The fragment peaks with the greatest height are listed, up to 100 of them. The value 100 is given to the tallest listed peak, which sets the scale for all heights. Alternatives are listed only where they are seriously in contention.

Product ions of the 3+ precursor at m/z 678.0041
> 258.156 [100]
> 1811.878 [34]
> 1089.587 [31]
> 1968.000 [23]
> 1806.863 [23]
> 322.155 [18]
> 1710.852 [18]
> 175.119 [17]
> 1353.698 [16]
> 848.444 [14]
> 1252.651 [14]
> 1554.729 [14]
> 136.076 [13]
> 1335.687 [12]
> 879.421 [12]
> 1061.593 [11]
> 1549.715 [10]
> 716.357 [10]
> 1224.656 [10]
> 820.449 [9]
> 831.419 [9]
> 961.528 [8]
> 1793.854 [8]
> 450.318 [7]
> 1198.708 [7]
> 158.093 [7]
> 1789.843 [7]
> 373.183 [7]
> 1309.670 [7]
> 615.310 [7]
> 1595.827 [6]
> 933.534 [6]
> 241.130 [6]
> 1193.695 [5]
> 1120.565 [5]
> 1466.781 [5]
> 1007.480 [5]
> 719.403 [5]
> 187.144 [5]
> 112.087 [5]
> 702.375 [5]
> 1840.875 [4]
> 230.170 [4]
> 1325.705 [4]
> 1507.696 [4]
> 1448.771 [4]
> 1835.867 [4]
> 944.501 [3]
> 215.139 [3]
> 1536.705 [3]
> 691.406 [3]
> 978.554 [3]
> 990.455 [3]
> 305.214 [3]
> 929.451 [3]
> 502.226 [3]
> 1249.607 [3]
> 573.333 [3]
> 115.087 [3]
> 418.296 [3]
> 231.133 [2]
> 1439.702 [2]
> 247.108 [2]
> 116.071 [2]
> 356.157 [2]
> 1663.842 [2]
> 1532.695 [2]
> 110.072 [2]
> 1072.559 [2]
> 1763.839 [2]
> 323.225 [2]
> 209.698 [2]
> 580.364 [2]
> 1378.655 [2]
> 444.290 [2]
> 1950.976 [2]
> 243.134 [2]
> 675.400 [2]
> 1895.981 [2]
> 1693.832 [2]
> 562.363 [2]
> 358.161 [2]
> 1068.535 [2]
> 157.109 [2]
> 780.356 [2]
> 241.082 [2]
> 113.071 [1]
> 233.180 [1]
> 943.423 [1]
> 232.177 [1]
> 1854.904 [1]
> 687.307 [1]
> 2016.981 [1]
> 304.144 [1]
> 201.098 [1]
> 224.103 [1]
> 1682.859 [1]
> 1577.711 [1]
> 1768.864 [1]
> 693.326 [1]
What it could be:
1. (+304.21)-REEELQYTLEDM(+15.99)R (0.99)
Modified residues: a TMTpro tag on the N-terminus and oxidation on M12; Calculated mass: 2030.9904 Da; Error: +0.1 ppm; Bond coverage: 10 of 12; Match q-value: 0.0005; Source protein: Multimerin-2 (MMRN2, Q9H8L6); Protein positions: 390-402; Species: Homo sapiens; Neutral mass: 2030.990 Da; Residues the ladder does not order: R1-E3
Interpreted peaks: y1 = 175.12 | y2 = 322.16 | y6 = 780.36 | y7 = 943.42 | b3 = 719.40 | b4 = 848.44 | b5 = 961.53 | b6 = 1089.59 | b7 = 1252.65 | b8 = 1353.70 | b9 = 1466.78 | b10 = 1595.83 | b11 = 1710.85 | b12^2+ = 929.45 | y1-H2O = 157.11 | y1-NH3 = 158.09 | y2-CH4SO = 258.16 | y2-H2O = 304.14 | y3-CH4SO = 373.18 | y4-CH4SO = 502.23 | y5-CH4SO = 615.31 | y6-CH4SO = 716.36 | y7-CH4SO = 879.42 | y8-CH4SO = 1007.48 | y9-CH4SO = 1120.57 | y10-CH4SO = 1249.61 | y11-CH4SO = 1378.66 | y12-CH4SO = 1507.70 | b2-NH3 = 573.33 | b3-NH3 = 702.38 | b4-NH3 = 831.42 | b5-NH3 = 944.50 | b6-NH3 = 1072.56 | b8-H2O = 1335.69 | b9-H2O = 1448.77 | b11-NH3 = 1693.83 | b12-NH3 = 1840.88 | a2 = 562.36 | a3 = 691.41 | a4 = 820.45 | a5 = 933.53 | a6 = 1061.59 | a7 = 1224.66 | a8 = 1325.71 | a11 = 1682.86 | internal LED = 358.16 | immonium R-NH3 = 112.09 | immonium Y = 136.08 | cleaved tag = 305.21

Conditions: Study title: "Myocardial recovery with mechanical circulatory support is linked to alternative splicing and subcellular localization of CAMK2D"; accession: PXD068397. Origin (species): Homo sapiens. The sample was digested using trypsin. MS used: Q Exactive HF-X. Fragment m/z values are singly charged equivalents where a charge could be assigned, and as recorded otherwise.